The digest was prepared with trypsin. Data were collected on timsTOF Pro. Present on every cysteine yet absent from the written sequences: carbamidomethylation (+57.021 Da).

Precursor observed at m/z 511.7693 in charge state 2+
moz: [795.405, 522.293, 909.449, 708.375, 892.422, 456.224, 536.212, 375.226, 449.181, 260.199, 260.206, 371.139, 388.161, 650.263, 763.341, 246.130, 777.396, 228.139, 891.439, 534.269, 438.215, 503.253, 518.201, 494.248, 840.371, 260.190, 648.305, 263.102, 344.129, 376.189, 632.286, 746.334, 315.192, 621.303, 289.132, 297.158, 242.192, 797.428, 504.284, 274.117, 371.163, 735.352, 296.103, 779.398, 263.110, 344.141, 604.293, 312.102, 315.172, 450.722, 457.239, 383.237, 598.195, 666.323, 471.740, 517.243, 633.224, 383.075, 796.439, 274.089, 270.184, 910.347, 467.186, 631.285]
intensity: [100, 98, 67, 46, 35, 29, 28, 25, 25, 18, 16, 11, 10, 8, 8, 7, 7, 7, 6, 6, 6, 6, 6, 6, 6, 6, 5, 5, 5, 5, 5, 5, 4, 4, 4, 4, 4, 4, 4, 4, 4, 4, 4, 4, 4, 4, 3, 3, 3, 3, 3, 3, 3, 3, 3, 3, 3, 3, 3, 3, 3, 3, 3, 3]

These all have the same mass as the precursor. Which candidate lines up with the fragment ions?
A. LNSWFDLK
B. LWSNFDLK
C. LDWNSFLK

A
The number of matched b and y ions is 10 for A, 6 for B and 3 for C.

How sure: firm, 99%
Annotation: b2 228.139, y2 260.199, int. FD 263.102, b3-H2O 297.158, b3 315.172, y3 375.226, int. FDL 376.189, int. NSW 388.161, int. WFD 449.181, precursor-NH3²⁺ 503.253, y4-H2O 504.284, y4 522.293, b5-NH3 631.285, b5 648.305, y5 708.375, a6 735.352, b6 763.341, y6-H2O 777.396, y6 795.405, y7-H2O 891.439, y7-NH3 892.422, y7 909.449